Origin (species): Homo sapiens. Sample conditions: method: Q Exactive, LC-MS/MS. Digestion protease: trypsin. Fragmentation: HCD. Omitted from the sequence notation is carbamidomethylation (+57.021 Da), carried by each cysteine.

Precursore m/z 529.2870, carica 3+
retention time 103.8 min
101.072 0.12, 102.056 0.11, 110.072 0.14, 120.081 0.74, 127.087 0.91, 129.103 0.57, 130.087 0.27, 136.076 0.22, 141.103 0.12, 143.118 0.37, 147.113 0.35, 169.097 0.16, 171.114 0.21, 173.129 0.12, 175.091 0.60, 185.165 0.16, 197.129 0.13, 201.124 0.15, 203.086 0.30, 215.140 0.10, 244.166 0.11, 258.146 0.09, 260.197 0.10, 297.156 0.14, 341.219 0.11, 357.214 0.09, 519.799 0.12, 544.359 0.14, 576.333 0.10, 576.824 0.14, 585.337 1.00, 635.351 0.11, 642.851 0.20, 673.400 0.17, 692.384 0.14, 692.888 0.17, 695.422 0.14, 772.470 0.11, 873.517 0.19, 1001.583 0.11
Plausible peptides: {"AMVDPAQTVEQRLK": "99%"}
Theoretical neutral mass: 1584.8294 Da
Matched intensity: 60%
Bonds covered: 10 of 13
From protein: Carnitine O-palmitoyltransferase 1, liver isoform (CPT1A, P50416)
Residues: 618-631
Taxon: Homo sapiens
Observed mass: 1584.839 Da
Peak assignments:
101.072 0.12 "imm Q", 102.056 0.11 "imm E", 110.072 0.14 "unknown", 120.081 0.74 "unknown", 127.087 0.91 "unknown", 129.103 0.57 "y1-H2O", 130.087 0.27 "y1-NH3", 136.076 0.22 "unknown", 141.103 0.12 "PA-CO internal", 143.118 0.37 "unknown", 147.113 0.35 "y1", 169.097 0.16 "PA internal", 171.114 0.21 "unknown", 173.129 0.12 "TV-CO internal", 175.091 0.60 "a2", 185.165 0.16 "unknown", 197.129 0.13 "unknown", 201.124 0.15 "TV internal", 203.086 0.30 "b2", 215.140 0.10 "unknown", 244.166 0.11 "unknown", 258.146 0.09 "unknown", 260.197 0.10 "y2", 297.156 0.14 "PAQ internal", 341.219 0.11 "unknown", 357.214 0.09 "unknown", 519.799 0.12 "unknown", 544.359 0.14 "y4", 576.333 0.10 "y10-H2O++", 576.824 0.14 "y10-NH3++", 585.337 1.00 "y10++", 635.351 0.11 "unknown", 642.851 0.20 "y11++", 673.400 0.17 "y5", 692.384 0.14 "y12++", 692.888 0.17 "y12++ M+1", 695.422 0.14 "unknown", 772.470 0.11 "y6", 873.517 0.19 "y7", 1001.583 0.11 "y8"